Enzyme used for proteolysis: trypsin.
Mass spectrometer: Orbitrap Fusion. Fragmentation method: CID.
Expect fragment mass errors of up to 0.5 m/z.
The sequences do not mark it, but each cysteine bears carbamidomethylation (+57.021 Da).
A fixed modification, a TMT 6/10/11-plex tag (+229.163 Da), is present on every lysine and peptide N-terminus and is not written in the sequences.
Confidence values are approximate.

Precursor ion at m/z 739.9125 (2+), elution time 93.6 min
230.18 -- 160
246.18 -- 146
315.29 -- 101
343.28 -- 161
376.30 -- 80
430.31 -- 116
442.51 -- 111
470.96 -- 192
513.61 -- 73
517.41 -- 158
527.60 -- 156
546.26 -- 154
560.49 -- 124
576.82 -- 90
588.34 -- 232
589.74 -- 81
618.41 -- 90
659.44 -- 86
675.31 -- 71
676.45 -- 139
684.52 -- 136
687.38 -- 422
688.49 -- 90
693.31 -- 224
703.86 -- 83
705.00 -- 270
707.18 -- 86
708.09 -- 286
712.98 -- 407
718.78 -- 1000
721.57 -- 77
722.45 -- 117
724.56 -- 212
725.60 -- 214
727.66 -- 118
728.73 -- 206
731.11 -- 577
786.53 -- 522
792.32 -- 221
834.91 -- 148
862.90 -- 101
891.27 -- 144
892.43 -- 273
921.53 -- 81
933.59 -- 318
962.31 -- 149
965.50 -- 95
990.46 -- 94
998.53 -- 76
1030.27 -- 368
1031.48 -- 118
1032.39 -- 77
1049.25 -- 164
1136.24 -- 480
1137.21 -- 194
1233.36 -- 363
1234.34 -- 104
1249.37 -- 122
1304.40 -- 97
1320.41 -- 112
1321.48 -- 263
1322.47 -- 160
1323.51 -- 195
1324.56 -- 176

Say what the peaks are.
| m/z | ion |
|---|---|
| 246.18 | y2+ |
| 315.29 | a1+ |
| 343.28 | b1+ |
| 430.31 | b2+ |
| 517.41 | b3+ |
| 546.26 | y6+ |
| 588.34 | b4+ |
| 659.44 | a5+ |
| 675.31 | y7-H2O+ |
| 687.38 | b5+ |
| 688.49 | b5+ iso1 |
| 693.31 | y7+ |
| 731.11 | precursor-H2O++ |
| 786.53 | b6+ |
| 792.32 | y8+ |
| 891.27 | y9+ |
| 933.59 | b7+ |
| 962.31 | y10+ |
| 990.46 | b8+ |
| 1136.24 | y12+ |
| 1137.21 | y12+ iso1 |
| 1233.36 | b11+ |
| 1234.34 | b11+ iso1 |

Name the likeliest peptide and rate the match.
LSSAVVFGGGEAR
Estimated probability: 99%
Also possible: none in contention

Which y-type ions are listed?
y2, y6, y7, y8, y9, y10 and y12.

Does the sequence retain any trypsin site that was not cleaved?
Missed cleavages: none.